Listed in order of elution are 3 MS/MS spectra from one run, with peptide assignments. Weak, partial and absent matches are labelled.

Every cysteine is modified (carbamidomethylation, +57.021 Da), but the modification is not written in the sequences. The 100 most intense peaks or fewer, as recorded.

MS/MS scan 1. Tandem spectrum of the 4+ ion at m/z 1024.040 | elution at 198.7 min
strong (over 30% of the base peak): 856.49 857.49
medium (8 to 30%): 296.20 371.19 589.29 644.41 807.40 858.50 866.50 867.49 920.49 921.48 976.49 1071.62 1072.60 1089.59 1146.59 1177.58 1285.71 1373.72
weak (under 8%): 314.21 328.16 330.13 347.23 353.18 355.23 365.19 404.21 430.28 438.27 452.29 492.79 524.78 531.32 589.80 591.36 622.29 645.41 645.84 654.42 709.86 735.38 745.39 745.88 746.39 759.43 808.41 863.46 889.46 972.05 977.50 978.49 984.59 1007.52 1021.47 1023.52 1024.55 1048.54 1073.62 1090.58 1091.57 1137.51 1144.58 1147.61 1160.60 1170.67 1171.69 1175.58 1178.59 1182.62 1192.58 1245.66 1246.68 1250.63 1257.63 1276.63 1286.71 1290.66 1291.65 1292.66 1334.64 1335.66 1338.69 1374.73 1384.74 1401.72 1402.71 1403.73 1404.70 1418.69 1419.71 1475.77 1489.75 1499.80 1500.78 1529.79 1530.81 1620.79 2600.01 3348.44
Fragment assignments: 328.16: QAQ internal; 330.13: DVD internal; 353.18: EIQ-H2O internal; 365.19: QHV internal; 371.19: EIQ internal; 430.28: y4; 492.79: y9²⁺; 531.32: y5; 644.41: y6; 645.41: y6 13C; 745.39: y20³⁺; 759.43: y7; 856.49: y8; 857.49: y8 13C; 858.50: y8 13C2; 921.48: b7; 984.59: y9; 1071.62: y10; 1170.67: y11; 1245.66: b32³⁺; 1285.71: y12; 1286.71: y12 13C; 1401.72: y25²⁺; 1404.70: b23²⁺; 1419.71: b11; 1499.80: y14
Interpretation: (ac)-KLHEEEIQELQAQIQEQHVQIDVDVSKPDLTAALR (90%)
Elemental formula: C177H290N50O61; Calculated mass: 4092.1128 Da; Intensity explained: 43%; From protein: Vimentin (VIM, P08670); Neutral mass: 4092.131 Da

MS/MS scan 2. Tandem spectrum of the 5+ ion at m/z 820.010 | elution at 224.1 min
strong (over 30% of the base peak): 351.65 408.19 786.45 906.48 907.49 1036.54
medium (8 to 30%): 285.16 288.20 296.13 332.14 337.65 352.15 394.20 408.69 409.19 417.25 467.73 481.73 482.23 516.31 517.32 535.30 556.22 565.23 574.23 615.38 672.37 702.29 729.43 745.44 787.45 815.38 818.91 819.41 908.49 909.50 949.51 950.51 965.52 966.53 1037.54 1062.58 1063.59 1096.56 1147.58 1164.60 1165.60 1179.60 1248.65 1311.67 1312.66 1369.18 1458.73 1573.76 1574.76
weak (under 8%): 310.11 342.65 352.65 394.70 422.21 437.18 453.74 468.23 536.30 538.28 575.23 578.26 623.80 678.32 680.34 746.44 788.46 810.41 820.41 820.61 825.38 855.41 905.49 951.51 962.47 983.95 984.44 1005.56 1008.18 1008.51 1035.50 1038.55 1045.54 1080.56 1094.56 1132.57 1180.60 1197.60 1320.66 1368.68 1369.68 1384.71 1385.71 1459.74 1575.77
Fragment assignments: 285.16: IGN internal; 288.20: y2; 332.14: b3-H2O; 342.65: b6-H2O²⁺; 351.65: b6²⁺; 352.15: b6²⁺ 13C; 352.65: b6²⁺ 13C2; 408.19: b7²⁺; 408.69: b7²⁺ 13C; 417.25: y3; 437.18: b4; 481.73: b8²⁺; 482.23: b8²⁺ 13C; 516.31: y4; 517.32: y4 13C; 538.28: b9²⁺; 556.22: b5-H2O; 565.23: PDSHQ internal; 574.23: b5; 575.23: b5 13C; 578.26: PHEVD internal; 615.38: y5; 623.80: b11²⁺; 678.32: PDSHQL internal; 680.34: b12²⁺; 702.29: b6; 729.43: y6; 786.45: y7; 787.45: y7 13C; 788.46: y7 13C2; 815.38: b7; 949.51: y8; 950.51: y8 13C; 951.51: y8 13C2; 1036.54: y9; 1037.54: y9 13C; 1038.55: y9 13C2; 1132.57: b10; 1147.58: y10-NH3; 1164.60: y10; 1165.60: y10 13C; 1197.60: b21²⁺; 1311.67: y11; 1312.66: y11 13C; 1368.68: y23²⁺; 1369.18: y23²⁺ 13C; 1369.68: y23²⁺ 13C2; 1458.73: y12; 1459.74: y12 13C; 1573.76: y13; 1574.76: y13 13C; 1575.77: y13 13C2
Interpretation: HPDSHQLFIGNLPHEVDKSELKDFFQSYGNVVELR picked at isotope +1 (90%)
Elemental formula: C185H276N50O56; Calculated mass: 4094.0286 Da; Intensity explained: 58%; From protein: Ras GTPase-activating protein-binding protein 1 (G3BP1, Q13283); Neutral mass: 4095.014 Da (M+1 peak)

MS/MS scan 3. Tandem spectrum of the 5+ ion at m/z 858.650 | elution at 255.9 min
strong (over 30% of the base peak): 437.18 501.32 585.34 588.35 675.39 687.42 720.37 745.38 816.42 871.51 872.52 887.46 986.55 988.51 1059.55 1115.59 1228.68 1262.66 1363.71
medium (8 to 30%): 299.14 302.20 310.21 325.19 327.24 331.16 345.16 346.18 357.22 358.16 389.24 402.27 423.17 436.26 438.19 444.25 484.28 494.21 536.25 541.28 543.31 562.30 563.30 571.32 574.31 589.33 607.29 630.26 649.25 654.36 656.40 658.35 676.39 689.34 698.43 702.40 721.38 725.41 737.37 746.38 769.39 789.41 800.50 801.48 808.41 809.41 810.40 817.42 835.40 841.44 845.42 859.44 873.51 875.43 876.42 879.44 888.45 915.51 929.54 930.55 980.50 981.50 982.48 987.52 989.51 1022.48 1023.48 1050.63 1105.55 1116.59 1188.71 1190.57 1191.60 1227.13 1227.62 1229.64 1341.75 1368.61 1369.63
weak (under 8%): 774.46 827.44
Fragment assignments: 310.21: PVL internal; 331.16: b3; 345.16: LCA internal; 357.22: KDI internal; 358.16: LED internal; 402.27: y4; 436.26: y8²⁺; 444.25: b4; 541.28: PVLCA internal; 543.31: b5; 562.30: y5; 654.36: PVLCAL internal; 656.40: b6; 658.35: y6-NH3; 675.39: y6; 676.39: y6 13C; 774.46: y7; 871.51: y8; 872.52: y8 13C; 986.55: y9; 1115.59: y10; 1116.59: y10 13C; 1227.13: b22²⁺; 1228.68: y11; 1341.75: y12
Interpretation: SKDIVLVAYSALGSHREEPWVDPN(deam)SPVLLEDPVLCALAK (55%); else SKDIVLVAYSALGSHREEPWVDPNSPVLLEDPVLCALAK picked at isotope +1 (35%)
Neutral mass: 4288.214 Da

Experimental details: The sample comes from Homo sapiens. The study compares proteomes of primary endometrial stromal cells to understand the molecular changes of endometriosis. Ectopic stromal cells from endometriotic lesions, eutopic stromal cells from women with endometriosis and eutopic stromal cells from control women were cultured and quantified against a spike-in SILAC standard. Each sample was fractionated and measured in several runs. Sample details: material: eutopic endometrial stromal cells; method: SILAC spike-in standard, Q Exactive LC-MS/MS. Proteins were cut into peptides with trypsin. The spectra were recorded with HCD fragmentation.